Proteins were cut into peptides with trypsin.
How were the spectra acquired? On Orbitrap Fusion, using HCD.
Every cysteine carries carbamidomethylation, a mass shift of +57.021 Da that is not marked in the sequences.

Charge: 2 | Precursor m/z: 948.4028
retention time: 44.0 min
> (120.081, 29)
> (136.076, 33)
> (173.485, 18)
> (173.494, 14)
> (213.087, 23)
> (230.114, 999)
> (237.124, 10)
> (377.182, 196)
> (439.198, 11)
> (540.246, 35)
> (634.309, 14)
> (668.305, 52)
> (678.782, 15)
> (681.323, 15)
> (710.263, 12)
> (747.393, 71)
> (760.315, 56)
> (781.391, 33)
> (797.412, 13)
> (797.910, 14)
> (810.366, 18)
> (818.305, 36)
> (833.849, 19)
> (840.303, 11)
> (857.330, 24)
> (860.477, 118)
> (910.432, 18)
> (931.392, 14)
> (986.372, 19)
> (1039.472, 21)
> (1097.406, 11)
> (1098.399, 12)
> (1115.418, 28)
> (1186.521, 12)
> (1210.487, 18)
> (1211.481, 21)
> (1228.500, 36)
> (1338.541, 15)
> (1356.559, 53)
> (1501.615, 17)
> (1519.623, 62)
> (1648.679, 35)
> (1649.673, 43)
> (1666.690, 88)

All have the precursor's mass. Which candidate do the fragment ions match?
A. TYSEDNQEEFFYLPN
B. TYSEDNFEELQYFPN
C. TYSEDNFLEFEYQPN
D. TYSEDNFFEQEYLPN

Option B: TYSEDNFEELQYFPN. Matches (b and y ions) = 4 for A, 15 for B, 6 for C and 6 for D.

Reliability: 99%
Peaks accounted for: y2+ (230.114) | y3+ (377.182) | y4+ (540.246) | y5+ (668.305) | y6+ (781.391) | y7+ (910.432) | y8+ (1039.472) | b6+ (710.263) | b7+ (857.330) | b8+ (986.372) | b9+ (1115.418) | b10+ (1228.500) | b11+ (1356.559) | b12+ (1519.623) | b13+ (1666.690) | y2-NH3+ (213.087) | b7-NH3+ (840.303) | b9-H2O+ (1097.406) | b9-NH3+ (1098.399) | b10-H2O+ (1210.487) | b10-NH3+ (1211.481) | b11-H2O+ (1338.541) | b12-H2O+ (1501.615) | b13-H2O+ (1648.679) | b13-NH3+ (1649.673) | a2+ (237.124) | int QYF (439.198) | Imm-F (120.081) | Imm-Y (136.076)